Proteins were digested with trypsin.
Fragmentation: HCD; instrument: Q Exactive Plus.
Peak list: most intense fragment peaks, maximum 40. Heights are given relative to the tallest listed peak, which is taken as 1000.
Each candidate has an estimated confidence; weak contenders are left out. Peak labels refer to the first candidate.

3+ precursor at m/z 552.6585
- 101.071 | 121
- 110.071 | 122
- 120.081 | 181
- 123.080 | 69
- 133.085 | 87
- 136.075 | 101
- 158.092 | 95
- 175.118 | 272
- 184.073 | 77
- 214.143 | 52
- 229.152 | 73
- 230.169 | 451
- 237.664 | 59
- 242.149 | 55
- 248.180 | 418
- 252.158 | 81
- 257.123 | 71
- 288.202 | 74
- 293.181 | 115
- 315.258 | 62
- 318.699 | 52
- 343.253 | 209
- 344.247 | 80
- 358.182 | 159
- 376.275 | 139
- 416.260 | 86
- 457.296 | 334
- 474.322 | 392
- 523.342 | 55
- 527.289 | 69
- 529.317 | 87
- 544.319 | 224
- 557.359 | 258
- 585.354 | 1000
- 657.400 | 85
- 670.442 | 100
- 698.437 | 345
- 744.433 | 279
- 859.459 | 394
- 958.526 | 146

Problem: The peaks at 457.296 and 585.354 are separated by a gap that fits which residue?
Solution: A gap of 128.058 fits glutamine (Q), residue mass 128.059.

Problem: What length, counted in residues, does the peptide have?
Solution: 12 amino acid residues.

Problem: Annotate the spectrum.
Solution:
* 175.118 = y1
* 288.202 = y2
* 416.260 = y3
* 544.319 = y4
* 657.400 = y5
* 744.433 = y6
* 859.459 = y7
* 958.526 = y8
* 343.253 = b1
* 457.296 = b2
* 585.354 = b3
* 698.437 = b4
* 158.092 = y1-NH3
* 527.289 = y4-NH3
* 315.258 = a1
* 557.359 = a3
* 670.442 = a4
* 242.149 = int QL
* 257.123 = int QQ
* 101.071 = imm. Q
* 230.169 = tag ion

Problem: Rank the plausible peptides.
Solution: (+229.16)-LNQLVDSLQQLR
Probability: 99%

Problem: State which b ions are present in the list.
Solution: b1, b2, b3 and b4.

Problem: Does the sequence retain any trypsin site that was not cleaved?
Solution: Zero.

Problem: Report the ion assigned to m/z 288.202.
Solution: You are looking at y2 at m/z 288.202, which corresponds to the last 2 residues (LR), charge 1+.